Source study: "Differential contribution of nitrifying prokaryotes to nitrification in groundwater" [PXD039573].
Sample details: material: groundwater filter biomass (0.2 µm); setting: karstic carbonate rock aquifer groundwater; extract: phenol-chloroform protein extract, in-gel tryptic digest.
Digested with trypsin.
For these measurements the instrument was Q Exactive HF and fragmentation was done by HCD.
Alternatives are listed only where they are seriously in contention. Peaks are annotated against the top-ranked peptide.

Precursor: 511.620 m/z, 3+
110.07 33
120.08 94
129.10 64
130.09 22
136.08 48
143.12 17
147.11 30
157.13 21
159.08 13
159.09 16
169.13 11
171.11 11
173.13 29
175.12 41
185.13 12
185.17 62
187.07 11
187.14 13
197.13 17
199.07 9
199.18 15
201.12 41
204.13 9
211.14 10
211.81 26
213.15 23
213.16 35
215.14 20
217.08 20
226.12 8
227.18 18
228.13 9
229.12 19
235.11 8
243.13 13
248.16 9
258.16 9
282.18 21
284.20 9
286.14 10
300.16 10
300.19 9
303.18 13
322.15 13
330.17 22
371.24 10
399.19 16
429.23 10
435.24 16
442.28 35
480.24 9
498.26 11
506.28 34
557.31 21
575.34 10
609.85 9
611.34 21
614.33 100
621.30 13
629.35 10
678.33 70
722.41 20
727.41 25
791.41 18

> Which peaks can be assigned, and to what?
175.12 y1
322.15 y2
435.24 y3
506.28 y4
621.30 y5
678.33 y6
791.41 y7
213.16 b2
300.19 b3
629.35 b6
258.16 y2-CH4SO
371.24 y3-CH4SO
442.28 y4-CH4SO
557.31 y5-CH4SO
614.33 y6-CH4SO
727.41 y7-CH4SO
282.18 b3-H2O
611.34 b6-H2O
185.17 a2
284.20 int. LLG
286.14 int. LGD
300.16 int. DAI
330.17 int. ISE

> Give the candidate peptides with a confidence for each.
* VLSISELLGDAIM(ox)R [0.99]

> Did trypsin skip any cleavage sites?
No, none.

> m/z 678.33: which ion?
m/z 678.33 corresponds to y6, i.e. the last 6 residues (GDAIMR), charge 1+.

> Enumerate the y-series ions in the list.
y1, y2, y3, y4, y5, y6 and y7.